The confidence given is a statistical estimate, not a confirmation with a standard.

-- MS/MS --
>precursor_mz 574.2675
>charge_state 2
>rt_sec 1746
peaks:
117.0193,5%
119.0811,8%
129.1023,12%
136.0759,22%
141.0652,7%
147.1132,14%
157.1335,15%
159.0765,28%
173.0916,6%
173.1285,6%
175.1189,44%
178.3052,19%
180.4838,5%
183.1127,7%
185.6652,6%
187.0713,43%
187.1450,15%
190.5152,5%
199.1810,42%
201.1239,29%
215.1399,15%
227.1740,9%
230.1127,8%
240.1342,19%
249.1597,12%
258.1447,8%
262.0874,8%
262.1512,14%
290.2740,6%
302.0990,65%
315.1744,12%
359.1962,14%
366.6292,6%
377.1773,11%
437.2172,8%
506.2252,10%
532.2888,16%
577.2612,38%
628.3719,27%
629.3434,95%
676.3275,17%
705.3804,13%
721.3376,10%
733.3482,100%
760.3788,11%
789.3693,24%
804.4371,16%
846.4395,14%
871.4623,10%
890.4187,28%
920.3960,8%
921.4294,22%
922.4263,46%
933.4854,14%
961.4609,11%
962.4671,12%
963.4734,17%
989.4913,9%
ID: DADIGVAESN[+0.9840]R
Confidence: secure, 98%
Mods: deamidation on N10; Explained intensity: 35%; Neutral mass: 1146.520 Da; Residues the ladder does not order: D1-A2, S9-N10
Peak assignments: 733.3482 y7; 302.0990 b3; 175.1189 y1; 187.0713 b2; 577.2612 y5; 159.0765 a2; 676.3275 y6; 846.4395 y8; 962.4671 y9 13C; 961.4609 y9; 377.1773 y3; 506.2252 y4

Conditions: Proteolysis: trypsin. Recorded on Orbitrap Fusion Lumos.